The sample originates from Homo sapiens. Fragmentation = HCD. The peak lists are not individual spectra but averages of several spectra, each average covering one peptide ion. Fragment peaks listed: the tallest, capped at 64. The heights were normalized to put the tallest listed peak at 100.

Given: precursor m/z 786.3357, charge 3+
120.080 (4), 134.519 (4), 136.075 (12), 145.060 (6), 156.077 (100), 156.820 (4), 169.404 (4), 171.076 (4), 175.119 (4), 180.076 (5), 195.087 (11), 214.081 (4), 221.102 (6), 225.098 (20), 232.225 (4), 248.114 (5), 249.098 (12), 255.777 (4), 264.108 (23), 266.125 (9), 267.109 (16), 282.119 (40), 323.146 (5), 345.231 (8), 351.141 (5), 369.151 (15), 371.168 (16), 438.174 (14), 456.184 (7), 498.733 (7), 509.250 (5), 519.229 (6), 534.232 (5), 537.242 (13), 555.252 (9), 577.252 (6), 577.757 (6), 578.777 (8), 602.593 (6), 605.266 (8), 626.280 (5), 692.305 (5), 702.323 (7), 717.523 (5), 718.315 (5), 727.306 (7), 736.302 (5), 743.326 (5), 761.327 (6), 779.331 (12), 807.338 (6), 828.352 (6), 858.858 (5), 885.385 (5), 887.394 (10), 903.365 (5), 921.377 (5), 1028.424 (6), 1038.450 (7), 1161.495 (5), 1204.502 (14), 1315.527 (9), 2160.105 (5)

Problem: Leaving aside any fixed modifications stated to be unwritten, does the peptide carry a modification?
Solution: No modifications to list.

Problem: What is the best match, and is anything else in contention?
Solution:
1. SGHSSVFGQHESGSGHSSAYSQH 99%

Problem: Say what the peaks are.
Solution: 156.077 [y1], 371.168 [y3], 534.232 [y4], 605.266 [y5], 692.305 [y6], 779.331 [y7], 1204.502 [y12], 828.352 [y16 2+], 1038.450 [y20 2+], 145.060 [b2], 282.119 [b3], 369.151 [b4], 456.184 [b5], 555.252 [b6], 702.323 [b7], 887.394 [b9], 577.252 [b11 2+], 266.125 [y2-H2O], 267.109 [y2-NH3], 761.327 [y7-H2O], 1315.527 [y13-H2O], 264.108 [b3-H2O], 351.141 [b4-H2O], 438.174 [b5-H2O], 537.242 [b6-H2O], 903.365 [b19-H2O 2+], 1028.424 [b21-H2O 2+], 195.087 [int(GH)], 225.098 [int(HS)], 323.146 [int(GQH)], 120.080 [immonium F], 136.075 [immonium Y], 577.757 [b11 2+ isotope]